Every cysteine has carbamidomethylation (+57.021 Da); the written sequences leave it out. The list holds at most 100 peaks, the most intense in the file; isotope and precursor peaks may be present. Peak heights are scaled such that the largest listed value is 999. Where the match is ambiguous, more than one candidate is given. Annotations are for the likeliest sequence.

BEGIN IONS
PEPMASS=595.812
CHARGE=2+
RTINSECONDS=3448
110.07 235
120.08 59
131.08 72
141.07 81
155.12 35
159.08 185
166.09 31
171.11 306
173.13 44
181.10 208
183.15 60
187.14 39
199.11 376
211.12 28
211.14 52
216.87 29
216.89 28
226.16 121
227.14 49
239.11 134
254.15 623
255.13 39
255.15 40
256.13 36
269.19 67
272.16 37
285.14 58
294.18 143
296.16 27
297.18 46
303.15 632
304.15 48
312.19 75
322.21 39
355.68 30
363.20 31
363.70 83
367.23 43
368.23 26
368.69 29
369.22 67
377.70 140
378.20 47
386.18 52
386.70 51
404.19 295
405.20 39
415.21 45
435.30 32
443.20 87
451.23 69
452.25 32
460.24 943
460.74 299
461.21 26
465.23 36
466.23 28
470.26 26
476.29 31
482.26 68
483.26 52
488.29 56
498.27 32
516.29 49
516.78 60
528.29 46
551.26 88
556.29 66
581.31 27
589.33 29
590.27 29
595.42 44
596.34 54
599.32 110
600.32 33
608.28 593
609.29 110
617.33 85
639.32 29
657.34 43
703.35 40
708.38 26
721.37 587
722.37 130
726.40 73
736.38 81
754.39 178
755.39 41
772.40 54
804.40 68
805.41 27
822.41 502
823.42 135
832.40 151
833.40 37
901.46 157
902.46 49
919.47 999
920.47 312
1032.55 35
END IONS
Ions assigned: 166.09 = y1, 303.15 = y2, 404.19 = y3, 551.26 = y4, 608.28 = y5, 721.37 = y6, 822.41 = y7, 919.47 = y8, 460.24 = y8++, 1032.55 = y9, 516.78 = y9++, 159.08 = b2, 272.16 = b3, 369.22 = b4, 470.26 = b5, 285.14 = y2-H2O, 386.18 = y3-H2O, 590.27 = y5-H2O, 703.35 = y6-H2O, 804.40 = y7-H2O, 901.46 = y8-H2O, 451.23 = y8-H2O++, 141.07 = b2-H2O, 254.15 = b3-H2O, 452.25 = b5-H2O, 131.08 = a2, 171.11 = int. LG, 181.10 = int. PT-H2O, 183.15 = int. LP-CO, 199.11 = int. PT, 211.12 = int. TH-CO, 211.14 = int. LP, 239.11 = int. TH, 294.18 = int. LPT-H2O, 312.19 = int. LPT, 443.20 = int. GFTH, 516.29 = int. PTLGF, 617.33 = int. PTLGFT, 110.07 = imm(H), 120.08 = imm(F), 255.15 = b3-H2O isotope, 304.15 = y2 isotope, 405.20 = y3 isotope, 460.74 = y8++ isotope, 609.29 = y5 isotope, 722.37 = y6 isotope, 805.41 = y7-H2O isotope, 823.42 = y7 isotope, 902.46 = y8-H2O isotope, 920.47 = y8 isotope
Ranking:
#1 ASLPTLGFTHF (confidence 0.90)
PTMs: none | Molecular formula: C57H83N13O15 | Bonds covered: 9 of 10 | Protein match: Adenylosuccinate lyase (ADSL, P30566) | Position in protein: 150-160 | Protein's organism: Homo sapiens | Stretches of unproven order: A1-S2

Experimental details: Source organism: Homo sapiens. The peptides come from proteins digested with trypsin. Mass spectrometer: Q Exactive. Fragmentation method: HCD.